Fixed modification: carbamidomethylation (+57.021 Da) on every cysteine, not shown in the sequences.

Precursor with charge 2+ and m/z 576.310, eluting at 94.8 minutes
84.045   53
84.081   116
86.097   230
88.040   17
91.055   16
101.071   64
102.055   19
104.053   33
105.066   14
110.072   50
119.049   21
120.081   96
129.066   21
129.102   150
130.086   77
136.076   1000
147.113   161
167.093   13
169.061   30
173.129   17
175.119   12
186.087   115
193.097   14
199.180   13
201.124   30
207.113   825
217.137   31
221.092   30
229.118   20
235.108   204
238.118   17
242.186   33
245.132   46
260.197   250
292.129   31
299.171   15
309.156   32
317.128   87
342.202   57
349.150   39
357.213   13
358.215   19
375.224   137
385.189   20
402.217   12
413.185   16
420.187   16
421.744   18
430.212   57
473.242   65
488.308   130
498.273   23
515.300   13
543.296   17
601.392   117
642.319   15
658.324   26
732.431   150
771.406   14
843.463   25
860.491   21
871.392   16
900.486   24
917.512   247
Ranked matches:
  AYGQMLLDLK (prob. 0.99)
Modifications: none | Chemical formula: C52H86N12O15S | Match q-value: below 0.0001 | Source protein: Uncharacterized protein (lratb.1, A0A8P4G4U9) | Location: 627-636 | Taxon: Dicentrarchus labrax | Residues whose order the peaks leave open: A1-Y2
Peak assignments: imm Q-NH3 at 84.045 | imm K-NH3 at 84.081 | imm L/I at 86.097 | imm D at 88.040 | imm Q at 101.071 | imm M at 104.053 | y1-H2O at 129.102 | y1-NH3 at 130.086 | imm Y at 136.076 | y1 at 147.113 | int GQ at 186.087 | int YG-CO at 193.097 | int LD-CO at 201.124 | a2 at 207.113 | int ML-CO at 217.137 | int YG at 221.092 | int LD at 229.118 | b2 at 235.108 | y2-H2O at 242.186 | int ML at 245.132 | y2 at 260.197 | b3 at 292.129 | int GQM at 317.128 | int LLD at 342.202 | int YGQ at 349.150 | y3-H2O at 357.213 | int MLL at 358.215 | y3 at 375.224 | b4 at 420.187 | y7-H2O 2+ at 421.744 | int GQML at 430.212 | int MLLD at 473.242 | y4 at 488.308 | y5 at 601.392 | y6 at 732.431 | y7-NH3 at 843.463 | y7 at 860.491 | y8-NH3 at 900.486 | y8 at 917.512

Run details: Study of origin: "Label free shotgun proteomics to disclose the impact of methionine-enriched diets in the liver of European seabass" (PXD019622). Taxon: Dicentrarchus labrax. The sample: material: liver; time: 85 days of feeding. Digestion: trypsin. Instrument | Q Exactive.